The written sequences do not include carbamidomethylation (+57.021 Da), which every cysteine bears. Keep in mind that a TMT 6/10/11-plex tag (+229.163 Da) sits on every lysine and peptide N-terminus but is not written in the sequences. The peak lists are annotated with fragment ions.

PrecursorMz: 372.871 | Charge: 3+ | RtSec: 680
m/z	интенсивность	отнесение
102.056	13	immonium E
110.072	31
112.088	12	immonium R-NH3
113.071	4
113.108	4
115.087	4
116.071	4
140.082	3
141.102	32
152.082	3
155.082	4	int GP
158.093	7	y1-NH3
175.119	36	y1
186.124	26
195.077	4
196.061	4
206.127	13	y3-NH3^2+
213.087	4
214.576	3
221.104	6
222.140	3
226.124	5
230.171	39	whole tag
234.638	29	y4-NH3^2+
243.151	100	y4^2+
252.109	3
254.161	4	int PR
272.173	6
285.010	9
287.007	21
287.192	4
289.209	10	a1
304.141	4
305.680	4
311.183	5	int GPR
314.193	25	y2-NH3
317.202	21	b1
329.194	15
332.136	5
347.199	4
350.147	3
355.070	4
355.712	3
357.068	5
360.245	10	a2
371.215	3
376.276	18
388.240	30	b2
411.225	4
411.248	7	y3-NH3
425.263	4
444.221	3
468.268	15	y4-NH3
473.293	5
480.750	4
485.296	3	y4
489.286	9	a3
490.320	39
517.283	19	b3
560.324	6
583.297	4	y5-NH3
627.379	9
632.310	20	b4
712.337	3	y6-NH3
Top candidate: SAEDGPRR, almost certain
Modifications: only the fixed ones
Elemental formula: C42[13C]4H78N15[15N]O16
Protein: Ryanodine receptor 1 (Ryr1, E9PZQ0)
Species: Mus musculus
Measured neutral mass: 1115.591 Da

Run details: The specimen is from Mus musculus. Sample conditions: material: skeletal muscle. Cleavage enzyme: trypsin. Measurements were performed with Q Exactive HF as the instrument.